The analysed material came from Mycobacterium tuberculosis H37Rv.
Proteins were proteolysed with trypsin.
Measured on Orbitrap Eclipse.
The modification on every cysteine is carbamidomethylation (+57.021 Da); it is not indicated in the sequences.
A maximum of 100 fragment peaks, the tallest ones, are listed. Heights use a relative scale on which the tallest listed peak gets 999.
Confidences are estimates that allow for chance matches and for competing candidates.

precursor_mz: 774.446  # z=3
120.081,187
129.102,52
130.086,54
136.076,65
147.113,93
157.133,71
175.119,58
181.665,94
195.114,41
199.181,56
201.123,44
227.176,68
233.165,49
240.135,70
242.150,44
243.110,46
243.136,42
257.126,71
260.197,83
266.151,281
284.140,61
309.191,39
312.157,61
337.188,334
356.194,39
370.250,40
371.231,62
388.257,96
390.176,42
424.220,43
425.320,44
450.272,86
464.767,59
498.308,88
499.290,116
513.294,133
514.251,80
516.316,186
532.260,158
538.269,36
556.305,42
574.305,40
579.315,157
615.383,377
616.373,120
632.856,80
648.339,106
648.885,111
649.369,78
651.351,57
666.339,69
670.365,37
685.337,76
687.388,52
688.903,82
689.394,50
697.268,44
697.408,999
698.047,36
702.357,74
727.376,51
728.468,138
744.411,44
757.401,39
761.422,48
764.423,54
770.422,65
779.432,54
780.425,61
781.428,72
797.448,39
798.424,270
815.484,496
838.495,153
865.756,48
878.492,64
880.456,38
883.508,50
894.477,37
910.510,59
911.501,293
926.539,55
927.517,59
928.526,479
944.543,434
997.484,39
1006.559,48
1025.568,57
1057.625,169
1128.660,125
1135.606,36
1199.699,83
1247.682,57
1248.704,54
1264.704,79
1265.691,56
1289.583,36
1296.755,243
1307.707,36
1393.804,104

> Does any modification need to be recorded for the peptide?
Modifications to report: none.

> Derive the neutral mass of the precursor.
In daltons, 2320.316, from (m/z − 1.00728) × 3.

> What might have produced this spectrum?
LLFNQAGALPPAALESLVQQLK
ID confidence: 0.99

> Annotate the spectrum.
| m/z | ion |
|---|---|
| 697.408 | y(13)++ |
| 928.526 | b(9) |
| 944.543 | y(8) |
| 615.383 | y(5) |
| 337.188 | internal PPAA |
| 911.501 | b(9)-NH3 |
| 266.151 | internal PPA |
| 798.424 | b(8)-NH3 |
| 1296.755 | y(12) |
| 120.081 | immonium F |
| 516.316 | y(4) |
| 1057.625 | y(9) |
| 579.315 | internal PPAALE |
| 728.468 | y(6) |
| 1128.660 | y(10) |
| 499.290 | y(4)-NH3 |
| 648.885 | y(12)++ |
| 1393.804 | y(13) |
| 388.257 | y(3) |
| 147.113 | y(1) |
| 498.308 | y(4)-H2O |
| 450.272 | internal PPAAL |
| 260.197 | y(2) |
| 1199.699 | y(11) |
| 688.903 | y(13)-NH3++ |
| 1264.704 | b(13) |
| 257.126 | internal QQ |
| 240.135 | internal PAA |
| 227.176 | b(2) |
| 371.231 | y(3)-NH3 |
| 910.510 | b(9)-H2O |
| 927.517 | y(8)-NH3 |
| 1247.682 | b(13)-NH3 |
| 1025.568 | b(10) |
| 199.181 | a(2) |
| 926.539 | y(8)-H2O |
| 130.086 | y(1)-NH3 |
| 129.102 | y(1)-H2O |
| 687.388 | b(6) |
| 727.376 | b(7)-NH3 |
| 243.110 | internal NQ |
| 242.150 | internal QL |
| 201.123 | internal SL |
| 744.411 | b(7) |
| 390.176 | internal FNQ |
| 243.136 | internal LE |
| 195.114 | internal PP |
| 356.194 | internal VQQ |
| 670.365 | b(6)-NH3 |

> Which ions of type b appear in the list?
b2, b6, b7, b9, b10 and b13.

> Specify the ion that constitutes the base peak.
The ion y(13)++ gives the peak at m/z 697.408; it corresponds to the last 13 residues (PPAALESLVQQLK), charge 2+.

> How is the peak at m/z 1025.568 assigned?
That peak, m/z 1025.568, is b(10): the first 10 residues (LLFNQAGALP), charge 1+.